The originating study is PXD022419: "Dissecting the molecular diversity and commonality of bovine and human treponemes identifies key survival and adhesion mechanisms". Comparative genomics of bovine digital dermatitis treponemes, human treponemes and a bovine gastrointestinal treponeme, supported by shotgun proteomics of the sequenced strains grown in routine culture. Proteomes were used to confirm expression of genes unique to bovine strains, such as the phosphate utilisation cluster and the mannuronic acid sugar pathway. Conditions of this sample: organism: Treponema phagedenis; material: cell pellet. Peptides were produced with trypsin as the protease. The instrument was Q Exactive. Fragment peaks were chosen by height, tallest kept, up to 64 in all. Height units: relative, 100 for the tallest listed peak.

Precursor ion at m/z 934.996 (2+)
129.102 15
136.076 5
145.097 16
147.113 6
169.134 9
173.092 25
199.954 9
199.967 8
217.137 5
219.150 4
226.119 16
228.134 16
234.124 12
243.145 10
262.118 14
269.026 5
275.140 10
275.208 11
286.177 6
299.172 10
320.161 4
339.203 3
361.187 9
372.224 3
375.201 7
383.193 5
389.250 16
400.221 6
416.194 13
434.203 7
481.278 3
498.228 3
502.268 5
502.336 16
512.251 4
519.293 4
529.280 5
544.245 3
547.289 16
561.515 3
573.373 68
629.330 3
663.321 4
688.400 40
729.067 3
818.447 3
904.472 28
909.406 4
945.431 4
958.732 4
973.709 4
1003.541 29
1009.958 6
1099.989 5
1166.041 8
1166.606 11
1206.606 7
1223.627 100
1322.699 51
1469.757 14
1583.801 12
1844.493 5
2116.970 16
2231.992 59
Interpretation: TAINFVGYVSEN[+0.9840]ALNKK
Match confidence: secure, 99%
PTMs: deamidation on N12
Elemental formula: C84H133N21O27
Calculated monoisotopic mass: 1867.9680 Da
Explained intensity: 72%
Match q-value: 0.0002
Source protein: Pyridine nucleotide-disulfide oxidoreductase (FUT82_17000, A0A0B7GSM5)
Residues: 429-445
Fragment assignments:
129.102,y1-18
136.076,Imm-Y
145.097,a2
147.113,y1
173.092,b2
228.134,IN internal
234.124,NF-28 internal
243.145,NK internal
262.118,NF internal
275.208,y2
286.177,b3
299.172,AIN internal
320.161,VGY internal
361.187,NFV internal
372.224,y3-17
375.201,INF internal
383.193,b4-17
389.250,y3
400.221,b4
502.336,y4
519.293,a5
529.280,b5-18
547.289,b5
573.373,y5
629.330,b6-17
688.400,y6
904.472,y8
1003.541,y9
1166.606,y10
1206.606,y11-17
1223.627,y11
1322.699,y12
1469.757,y13
1583.801,y14